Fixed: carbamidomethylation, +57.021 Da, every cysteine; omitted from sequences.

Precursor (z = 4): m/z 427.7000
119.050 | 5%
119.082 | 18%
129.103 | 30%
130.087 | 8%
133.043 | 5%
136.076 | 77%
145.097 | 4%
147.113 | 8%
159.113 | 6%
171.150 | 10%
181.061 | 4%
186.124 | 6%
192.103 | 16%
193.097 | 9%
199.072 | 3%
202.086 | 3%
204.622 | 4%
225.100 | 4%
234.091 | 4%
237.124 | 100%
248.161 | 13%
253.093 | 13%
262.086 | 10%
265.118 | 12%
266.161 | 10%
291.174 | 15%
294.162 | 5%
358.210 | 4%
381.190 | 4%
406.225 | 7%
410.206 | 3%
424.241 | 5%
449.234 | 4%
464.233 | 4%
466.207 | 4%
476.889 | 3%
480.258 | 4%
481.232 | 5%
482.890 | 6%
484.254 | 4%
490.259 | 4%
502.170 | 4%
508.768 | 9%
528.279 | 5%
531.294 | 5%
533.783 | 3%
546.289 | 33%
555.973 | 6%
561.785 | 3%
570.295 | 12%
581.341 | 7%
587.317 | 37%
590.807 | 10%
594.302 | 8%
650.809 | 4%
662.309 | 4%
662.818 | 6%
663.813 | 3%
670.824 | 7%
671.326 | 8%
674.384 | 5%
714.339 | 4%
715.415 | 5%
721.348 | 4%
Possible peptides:
  (carb)-TYTCNVDHKPSNTK	0.99
Chemical formula: C70H110N22O26S
Error: +1.6 ppm
Matched intensity: 34%
Bonds covered: 7 of 13
Annotated peaks: 147.113 (y1); 248.161 (y2); 449.234 (y4); 546.289 (y5); 674.384 (y6); 406.225 (y7²⁺); 570.295 (y10²⁺); 129.103 (y1-H2O); 130.087 (y1-NH3); 528.279 (y5-H2O); 561.785 (y10-NH3²⁺); 381.190 (internal DHK); 466.207 (internal NVDH); 480.258 (internal VDHK); 133.043 (imm. C(cam)); 136.076 (imm. Y)

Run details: Biological source: Homo sapiens. Recorded for this sample: material: serum antibodies; clinical group: pemphigus; extract: desmoglein affinity-purified (bound) fraction; method: LC-MS/MS, Q Exactive Plus. Fragmentation was carried out by HCD.